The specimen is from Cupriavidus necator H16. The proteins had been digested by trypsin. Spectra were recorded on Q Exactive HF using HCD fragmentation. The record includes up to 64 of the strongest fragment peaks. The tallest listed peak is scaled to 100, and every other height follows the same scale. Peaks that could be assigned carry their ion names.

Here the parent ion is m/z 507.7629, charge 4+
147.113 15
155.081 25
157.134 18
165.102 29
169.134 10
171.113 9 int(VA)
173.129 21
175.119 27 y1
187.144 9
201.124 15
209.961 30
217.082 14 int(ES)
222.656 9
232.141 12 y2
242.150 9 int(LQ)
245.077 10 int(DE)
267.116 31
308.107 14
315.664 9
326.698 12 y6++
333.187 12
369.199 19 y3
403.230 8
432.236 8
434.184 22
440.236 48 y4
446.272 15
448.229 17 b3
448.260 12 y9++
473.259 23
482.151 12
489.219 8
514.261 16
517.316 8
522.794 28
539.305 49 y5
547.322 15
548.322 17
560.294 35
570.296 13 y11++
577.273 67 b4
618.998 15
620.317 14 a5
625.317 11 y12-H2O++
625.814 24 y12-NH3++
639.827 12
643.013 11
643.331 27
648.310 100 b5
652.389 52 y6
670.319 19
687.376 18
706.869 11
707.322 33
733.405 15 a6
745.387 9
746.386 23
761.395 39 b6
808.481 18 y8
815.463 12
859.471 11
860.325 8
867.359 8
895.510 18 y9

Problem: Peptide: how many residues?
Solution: Number of residues: 18.

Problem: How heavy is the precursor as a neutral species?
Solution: Evaluating 4 × (m/z − 1.00728) gives 2027.022 Da.

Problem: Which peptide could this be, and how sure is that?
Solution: RYQEALQDESGVIVAHGR
How sure: 99%